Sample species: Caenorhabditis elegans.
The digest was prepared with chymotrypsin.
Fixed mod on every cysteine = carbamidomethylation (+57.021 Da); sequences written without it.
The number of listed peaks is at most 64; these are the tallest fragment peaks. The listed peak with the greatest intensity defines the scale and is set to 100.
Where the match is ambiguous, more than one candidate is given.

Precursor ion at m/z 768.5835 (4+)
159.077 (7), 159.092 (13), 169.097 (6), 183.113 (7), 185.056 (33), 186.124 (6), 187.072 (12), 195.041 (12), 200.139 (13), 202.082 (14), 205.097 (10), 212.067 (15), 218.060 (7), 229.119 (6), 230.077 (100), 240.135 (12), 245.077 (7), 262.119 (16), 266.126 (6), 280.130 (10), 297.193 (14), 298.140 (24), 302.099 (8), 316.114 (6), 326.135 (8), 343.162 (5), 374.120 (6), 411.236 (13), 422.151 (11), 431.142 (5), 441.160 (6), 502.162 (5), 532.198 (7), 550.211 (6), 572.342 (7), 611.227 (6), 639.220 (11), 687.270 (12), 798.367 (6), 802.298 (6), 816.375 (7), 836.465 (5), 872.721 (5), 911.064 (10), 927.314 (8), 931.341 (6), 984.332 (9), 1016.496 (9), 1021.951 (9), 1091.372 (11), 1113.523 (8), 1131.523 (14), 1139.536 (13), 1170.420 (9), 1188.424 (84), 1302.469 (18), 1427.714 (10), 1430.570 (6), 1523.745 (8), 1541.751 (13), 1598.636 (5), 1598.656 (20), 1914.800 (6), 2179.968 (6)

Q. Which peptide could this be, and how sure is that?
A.
#1 DNIDADEEKKSVEPAKNPCEDHQCGW (confidence 0.99)

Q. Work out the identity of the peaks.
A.
159.08	int(DA-CO)
159.09	immonium W
169.10	int(PA)
187.07	int(DA)
200.14	int(AK)
202.08	a2
205.10	y1
212.07	b2-H2O
218.06	int(CG)
229.12	int(ID)
230.08	b2
245.08	int(DE)
262.12	y2
266.13	int(HQ)
280.13	int(EPA-H2O)
297.19	int(PAK)
298.14	int(EPA)
302.10	int(DAD)
316.11	int(ADE)
326.14	b3-NH3
343.16	b3
374.12	int(DEE)
411.24	int(PAKN)
422.15	y3
431.14	int(DADE)
441.16	b4-NH3
502.16	int(PCED)
532.20	y4-H2O
550.21	y4
639.22	int(PCEDH)
687.27	y5
802.30	y6
931.34	y7
1091.37	y8
1170.42	y9-H2O
1188.42	y9
1302.47	y10
1430.57	y11
1598.66	y13

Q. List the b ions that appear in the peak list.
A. b2 and b3.

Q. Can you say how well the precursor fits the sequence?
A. The calculated m/z is 768.5831, so the error is +0.5 ppm.